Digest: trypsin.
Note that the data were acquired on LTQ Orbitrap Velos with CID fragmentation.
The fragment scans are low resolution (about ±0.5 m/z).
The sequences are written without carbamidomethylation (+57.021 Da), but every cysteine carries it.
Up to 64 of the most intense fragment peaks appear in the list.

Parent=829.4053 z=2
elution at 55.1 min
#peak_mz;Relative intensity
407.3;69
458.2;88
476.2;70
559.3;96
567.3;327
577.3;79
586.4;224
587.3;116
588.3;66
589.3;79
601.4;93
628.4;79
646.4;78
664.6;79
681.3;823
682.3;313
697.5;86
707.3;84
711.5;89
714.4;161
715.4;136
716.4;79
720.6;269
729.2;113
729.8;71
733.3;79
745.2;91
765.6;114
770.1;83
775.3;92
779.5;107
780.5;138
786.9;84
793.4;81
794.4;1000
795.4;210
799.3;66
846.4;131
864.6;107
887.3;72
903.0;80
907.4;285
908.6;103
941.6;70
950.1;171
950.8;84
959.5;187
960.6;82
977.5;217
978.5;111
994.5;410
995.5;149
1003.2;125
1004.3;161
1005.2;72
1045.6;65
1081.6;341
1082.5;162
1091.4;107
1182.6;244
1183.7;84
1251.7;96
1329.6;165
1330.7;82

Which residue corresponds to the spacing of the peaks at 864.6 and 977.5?
The gap amounts to 112.9; the matching residue is leucine or isoleucine (L/I) at residue mass 113.1.

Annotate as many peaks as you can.
ion	m/z
y3 +TMR	407.3
y4 +C	567.3
y5 +N	681.3
y6 +L	794.4
y7 +L	907.4
y8 +S	994.5
y9 +S	1081.6
y10 +T	1182.6
y11 +F	1329.6
b4	476.2
b5 +T	577.3
b8 +SSL	864.6
b9 +L	977.5
b10 +N	1091.4
b11 +C	1251.7
b4-H2O	458.2
b5-H2O	559.3
b6-H2O	646.4
b7-H2O	733.3
b8-H2O	846.4
b9-H2O	959.5
y5 13C	682.3
y6 13C	795.4
y7 13C	908.6
b9-H2O 13C	960.6
b9 13C	978.5
y8 13C	995.5
y9 13C	1082.5
y10 13C	1183.7
y11 13C	1330.7

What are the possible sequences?
SIQFTSSLLNCTMR (0.99)

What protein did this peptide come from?
Protein ECM30 (ECM30, Q06673), residues 286 to 299.

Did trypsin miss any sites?
No missed sites.

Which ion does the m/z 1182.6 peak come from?
It is y10 at m/z 1182.6: the last 10 residues (TSSLLNCTMR), charge 1+.

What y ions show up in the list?
y3, y4, y5, y6, y7, y8, y9, y10 and y11.